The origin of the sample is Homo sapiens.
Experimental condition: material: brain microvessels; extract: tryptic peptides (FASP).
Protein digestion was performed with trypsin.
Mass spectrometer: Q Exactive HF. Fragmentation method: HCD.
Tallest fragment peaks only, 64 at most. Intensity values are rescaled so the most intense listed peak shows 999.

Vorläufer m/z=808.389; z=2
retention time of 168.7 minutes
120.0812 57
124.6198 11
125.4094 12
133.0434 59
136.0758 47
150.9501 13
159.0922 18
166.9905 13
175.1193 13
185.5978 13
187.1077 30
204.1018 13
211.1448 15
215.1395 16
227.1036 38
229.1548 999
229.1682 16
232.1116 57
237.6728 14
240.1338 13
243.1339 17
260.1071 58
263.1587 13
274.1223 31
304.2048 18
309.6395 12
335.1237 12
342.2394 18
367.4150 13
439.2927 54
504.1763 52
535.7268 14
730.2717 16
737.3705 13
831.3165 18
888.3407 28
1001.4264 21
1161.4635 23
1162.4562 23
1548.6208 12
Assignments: y2 at 229.1548, y3 at 342.2394, b2 at 260.1071, b4 at 504.1763, b6 at 730.2717, b7 at 831.3165, b8 at 888.3407, b9 at 1001.4264, b10 at 1161.4635, y2-H2O at 211.1448, a1 at 133.0434, a2 at 232.1116, internal PE at 227.1036, internal LC[+57.0215] at 274.1223
Assignment: C[+57.0215]VEDPETGLC[+57.0215]LLPL
Confidence: 99%
Competing matches: none in contention
Mods: carbamidomethylation on C1 and carbamidomethylation on C10; Theoretical neutral mass: 1614.7633 Da; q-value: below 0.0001; Protein: Plectin (PLEC, Q15149); Protein positions: 3008-3021; Observed mass: 1614.763 Da